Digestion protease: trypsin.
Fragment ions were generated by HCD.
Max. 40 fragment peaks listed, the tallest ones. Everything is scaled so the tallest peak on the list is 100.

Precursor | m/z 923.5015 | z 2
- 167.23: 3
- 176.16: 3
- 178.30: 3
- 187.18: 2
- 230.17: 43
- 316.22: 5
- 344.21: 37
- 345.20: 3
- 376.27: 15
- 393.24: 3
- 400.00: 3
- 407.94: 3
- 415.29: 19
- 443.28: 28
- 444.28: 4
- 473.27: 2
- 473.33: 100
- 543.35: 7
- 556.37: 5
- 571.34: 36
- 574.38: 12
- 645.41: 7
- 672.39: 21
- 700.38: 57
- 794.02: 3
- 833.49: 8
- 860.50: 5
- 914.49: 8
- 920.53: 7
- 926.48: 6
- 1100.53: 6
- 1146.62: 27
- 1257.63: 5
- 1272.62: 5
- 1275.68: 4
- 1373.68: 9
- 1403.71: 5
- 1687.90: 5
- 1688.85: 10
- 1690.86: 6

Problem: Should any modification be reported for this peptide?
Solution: Yes. Mods: a TMT 6/10/11-plex tag on the N-terminus and a TMT 6/10/11-plex tag on K13.

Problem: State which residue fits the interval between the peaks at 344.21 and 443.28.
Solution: They sit 99.07 apart, and that matches valine (V) (residue mass 99.07).

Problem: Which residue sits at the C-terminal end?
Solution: K = lysine.

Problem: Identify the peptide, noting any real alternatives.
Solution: [TMT6plex]-NVQEPESSTATPK[TMT6plex] 0.99

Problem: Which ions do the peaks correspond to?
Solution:
y1 +K[TMT6plex]	376.27
y2 +P	473.33
y3 +T	574.38
y4 +A	645.41
y6 +ST	833.49
y7 +S	920.53
y9 +PE	1146.62
y10 +E	1275.68
y11 +Q	1403.71
b1 +[TMT6plex]-N	344.21
b2 +V	443.28
b3 +Q	571.34
b4 +E	700.38
b6 +PE	926.48
b10	1272.62
b11 +T	1373.68
y3-H2O	556.37
a1	316.22
a2	415.29
a3	543.35
a4	672.39
prec-H2O^2	914.49
cleaved tag	230.17

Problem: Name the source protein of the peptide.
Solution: Kinesin-like protein KIF26B (Kif26b, Q7TNC6, Mus musculus), residues 1404 to 1416.